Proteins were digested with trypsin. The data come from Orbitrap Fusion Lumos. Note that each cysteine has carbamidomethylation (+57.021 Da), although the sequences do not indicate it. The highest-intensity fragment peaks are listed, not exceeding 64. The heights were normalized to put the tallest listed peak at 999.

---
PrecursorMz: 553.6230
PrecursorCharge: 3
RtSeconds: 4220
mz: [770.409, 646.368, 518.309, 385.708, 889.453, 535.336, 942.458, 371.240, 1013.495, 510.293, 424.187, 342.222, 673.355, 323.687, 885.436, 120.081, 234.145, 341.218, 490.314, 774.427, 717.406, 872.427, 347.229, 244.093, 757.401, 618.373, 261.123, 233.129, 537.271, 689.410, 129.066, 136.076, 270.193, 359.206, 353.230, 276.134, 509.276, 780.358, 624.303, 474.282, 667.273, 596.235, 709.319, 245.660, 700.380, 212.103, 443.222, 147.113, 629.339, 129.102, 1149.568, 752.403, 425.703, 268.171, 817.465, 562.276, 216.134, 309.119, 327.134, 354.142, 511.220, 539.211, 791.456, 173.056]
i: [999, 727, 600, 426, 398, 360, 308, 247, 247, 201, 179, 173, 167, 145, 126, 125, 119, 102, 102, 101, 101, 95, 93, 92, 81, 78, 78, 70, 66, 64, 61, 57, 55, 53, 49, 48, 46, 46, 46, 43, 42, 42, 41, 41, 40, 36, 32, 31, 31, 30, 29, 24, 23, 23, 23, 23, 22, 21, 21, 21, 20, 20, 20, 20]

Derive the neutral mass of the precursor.
1657.847 Da, found by subtracting 1.00728 from the m/z and multiplying the difference by 3.

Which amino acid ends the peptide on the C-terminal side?
K, lysine.

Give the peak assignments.
y1 = 147.113, y2 = 234.145, y3 = 347.229, y4 = 510.293, y5 = 673.355, y6 = 770.409, y6(2+) = 385.708, y7 = 885.436, y7(2+) = 443.222, y8 = 942.458, y9 = 1013.495, b2 = 270.193, b3 = 371.240, b4 = 518.309, b5 = 646.368, b5(2+) = 323.687, b6 = 717.406, b6(2+) = 359.206, b7 = 774.427, b8 = 889.453, b10 = 1149.568, y1-H2O = 129.102, y2-H2O = 216.134, y6-H2O = 752.403, y10-H2O(2+) = 562.276, b3-H2O = 353.230, b5-NH3 = 629.339, b6-NH3 = 700.380, b7-NH3 = 757.401, b8-NH3 = 872.427, a4 = 490.314, a5 = 618.373, a6 = 689.410, int. AG = 129.066, int. GD = 173.056, int. PY-CO = 233.129, int. AGD = 244.093, int. PY = 261.123, int. FQ = 276.134, int. YY = 327.134, int. PYY = 424.187, int. PYYI = 537.271, int. DPYY = 539.211, int. PYYIS = 624.303, immonium F = 120.081, immonium Y = 136.076

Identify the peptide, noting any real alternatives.
  RLTFQAGDPYYISK, probability 99%